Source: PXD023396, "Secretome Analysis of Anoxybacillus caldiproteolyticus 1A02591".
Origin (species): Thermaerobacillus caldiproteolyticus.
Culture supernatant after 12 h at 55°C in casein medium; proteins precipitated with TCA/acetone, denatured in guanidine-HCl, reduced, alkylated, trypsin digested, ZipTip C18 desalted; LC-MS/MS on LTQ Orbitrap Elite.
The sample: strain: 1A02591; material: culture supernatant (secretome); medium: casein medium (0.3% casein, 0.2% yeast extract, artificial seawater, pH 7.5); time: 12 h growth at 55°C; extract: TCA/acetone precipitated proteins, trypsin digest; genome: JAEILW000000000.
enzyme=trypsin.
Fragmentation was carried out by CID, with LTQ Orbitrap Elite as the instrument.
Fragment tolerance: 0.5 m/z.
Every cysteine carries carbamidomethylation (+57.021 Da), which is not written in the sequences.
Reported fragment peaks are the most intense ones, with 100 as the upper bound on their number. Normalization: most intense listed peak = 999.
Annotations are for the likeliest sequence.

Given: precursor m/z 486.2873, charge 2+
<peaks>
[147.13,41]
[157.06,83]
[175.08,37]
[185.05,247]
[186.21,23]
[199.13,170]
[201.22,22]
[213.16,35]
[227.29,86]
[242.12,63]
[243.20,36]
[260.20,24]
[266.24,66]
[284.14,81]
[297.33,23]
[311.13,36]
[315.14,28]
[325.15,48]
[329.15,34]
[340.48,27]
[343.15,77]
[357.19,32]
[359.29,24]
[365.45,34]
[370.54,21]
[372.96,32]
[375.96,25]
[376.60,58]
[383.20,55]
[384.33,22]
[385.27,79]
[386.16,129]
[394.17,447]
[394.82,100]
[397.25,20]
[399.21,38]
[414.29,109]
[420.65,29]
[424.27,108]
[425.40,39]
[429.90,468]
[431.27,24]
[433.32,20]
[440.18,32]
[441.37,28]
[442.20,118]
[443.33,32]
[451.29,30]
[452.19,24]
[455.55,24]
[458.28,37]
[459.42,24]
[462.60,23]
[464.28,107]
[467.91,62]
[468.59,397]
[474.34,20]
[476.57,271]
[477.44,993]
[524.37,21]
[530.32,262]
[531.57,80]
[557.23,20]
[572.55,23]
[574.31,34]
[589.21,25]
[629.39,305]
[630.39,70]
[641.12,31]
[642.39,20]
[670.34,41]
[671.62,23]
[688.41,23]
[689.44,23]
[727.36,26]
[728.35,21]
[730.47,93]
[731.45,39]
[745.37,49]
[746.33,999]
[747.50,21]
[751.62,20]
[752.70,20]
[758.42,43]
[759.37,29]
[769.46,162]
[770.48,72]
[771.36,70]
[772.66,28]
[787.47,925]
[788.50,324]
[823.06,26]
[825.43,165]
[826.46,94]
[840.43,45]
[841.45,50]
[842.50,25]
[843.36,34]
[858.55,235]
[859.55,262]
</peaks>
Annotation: 477.44 precursor-H2O++; 787.47 y(7)+; 429.90 y(8)++; 394.17 y(7)++; 788.50 y(7)+ M+1; 629.39 y(5)+; 530.32 y(4)+; 185.05 b(2)+; 858.55 y(8)+; 825.43 b(8)+; 769.46 y(7)-H2O+; 442.20 b(5)+; 414.29 a(5)+; 424.27 b(5)-H2O+; 826.46 b(8)+ M+1; 730.47 y(6)+; 157.06 a(2)+; 284.14 y(2)+; 343.15 b(4)+; 630.39 y(5)+ M+1; 242.12 b(3)+; 383.20 y(3)+; 841.45 y(8)-NH3+; 147.13 y(1)+; 425.40 b(5)-H2O+ M+1; 731.45 y(6)+ M+1; 443.33 b(5)+ M+1; 842.50 y(8)-NH3+ M+1; 688.41 b(7)+
Interpretation: IAGTVFVHK
Estimated confidence: secure
Calculated monoisotopic mass: 970.5600 Da; Precursor error: +0.0 ppm; Explained intensity: 56%; Bond coverage: 8 of 8; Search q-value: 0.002; Observed mass: 970.560 Da; Peptide ends: one end was not made by the enzyme